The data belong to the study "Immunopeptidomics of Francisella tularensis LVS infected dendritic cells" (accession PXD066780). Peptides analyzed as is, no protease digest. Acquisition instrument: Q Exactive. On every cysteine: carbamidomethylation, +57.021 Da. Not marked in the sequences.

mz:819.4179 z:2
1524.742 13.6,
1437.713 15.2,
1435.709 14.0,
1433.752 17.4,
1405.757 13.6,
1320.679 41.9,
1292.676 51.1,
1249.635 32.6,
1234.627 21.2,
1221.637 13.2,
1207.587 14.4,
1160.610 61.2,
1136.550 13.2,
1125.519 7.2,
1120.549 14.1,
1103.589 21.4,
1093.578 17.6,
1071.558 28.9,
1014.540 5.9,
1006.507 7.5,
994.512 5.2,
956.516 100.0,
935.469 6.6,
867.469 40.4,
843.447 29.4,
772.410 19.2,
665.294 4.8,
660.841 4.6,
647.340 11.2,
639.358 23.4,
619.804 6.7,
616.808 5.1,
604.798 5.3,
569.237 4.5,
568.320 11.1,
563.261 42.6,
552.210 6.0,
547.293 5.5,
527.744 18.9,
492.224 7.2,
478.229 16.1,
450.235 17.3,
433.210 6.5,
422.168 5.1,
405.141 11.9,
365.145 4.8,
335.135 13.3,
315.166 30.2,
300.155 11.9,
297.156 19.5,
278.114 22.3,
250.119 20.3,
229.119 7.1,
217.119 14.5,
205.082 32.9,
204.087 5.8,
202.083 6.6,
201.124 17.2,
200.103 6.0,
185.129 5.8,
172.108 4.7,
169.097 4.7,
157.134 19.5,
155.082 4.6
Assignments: y2 +DA at 205.08, y9 at 956.52, y10 +F at 1103.59, y11 +G at 1160.61, y13 +NY at 1437.71, y14 +S at 1524.74, b2 +IS at 201.12, b3 +N at 315.17, b4 +Y at 478.23, b8 at 935.47, b11 +SVQ at 1249.64, b12 +A at 1320.68, b12++ at 660.84, b13 +I at 1433.75, y3-H2O at 300.16, b3-H2O at 297.16, b6-NH3 at 665.29, b11-NH3++ at 616.81, a4 at 450.24, a11 at 1221.64, a12 at 1292.68, a13 at 1405.76, int AI-CO at 157.13, int QA-CO at 172.11, int AI at 185.13, int QA at 200.10, int SN at 202.08, int ID at 229.12, int NY-CO at 250.12, int NY at 278.11, int NYG at 335.14, int SNY at 365.15, int SNYG at 422.17, int PRSVQ at 568.32, int PRSVQA at 639.36
Best match: ISNYGFPRSVQAIDA [0.99]
Formula: C73H112N20O23; Calculated monoisotopic mass: 1636.8209 Da; Backbone bonds with an ion: 10 of 14; Protein match: Neutrophil collagenase (Mmp8, O70138); Taxon: Mus musculus; Measured neutral mass: 1636.821 Da